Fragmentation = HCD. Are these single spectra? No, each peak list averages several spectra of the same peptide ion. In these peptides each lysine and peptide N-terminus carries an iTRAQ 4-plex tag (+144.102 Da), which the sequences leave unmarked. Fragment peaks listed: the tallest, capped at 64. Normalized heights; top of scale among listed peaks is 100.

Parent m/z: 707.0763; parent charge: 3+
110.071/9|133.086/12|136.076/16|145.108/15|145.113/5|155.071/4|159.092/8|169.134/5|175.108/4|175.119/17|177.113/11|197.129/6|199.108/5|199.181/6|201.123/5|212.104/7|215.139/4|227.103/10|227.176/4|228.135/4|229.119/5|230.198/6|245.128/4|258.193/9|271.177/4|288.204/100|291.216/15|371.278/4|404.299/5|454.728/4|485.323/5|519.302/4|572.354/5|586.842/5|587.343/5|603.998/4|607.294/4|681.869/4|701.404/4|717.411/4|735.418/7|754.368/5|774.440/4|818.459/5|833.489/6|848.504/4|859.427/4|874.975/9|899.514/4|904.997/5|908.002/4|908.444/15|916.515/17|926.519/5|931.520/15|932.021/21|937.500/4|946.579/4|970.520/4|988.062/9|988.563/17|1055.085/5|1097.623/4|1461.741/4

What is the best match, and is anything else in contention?
ILNSYIQNLFIRPDIR, probability 0.99

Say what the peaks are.
y1	175.119
y2	288.204
y12^2+	774.440
y14^2+	874.975
y15^2+	931.520
b1	258.193
b2	371.278
b3	485.323
b4	572.354
b5	735.418
b6	848.504
y2-NH3	271.177
y7-NH3	899.514
b5-H2O	717.411
b14-NH3^2+	908.002
a1	230.198
p-NH3^3+	701.404
int DI-CO	201.123
int LN	228.135
int DI	229.119
imm(Y)	136.076
intact tag	145.108
y15^2+ iso1	932.021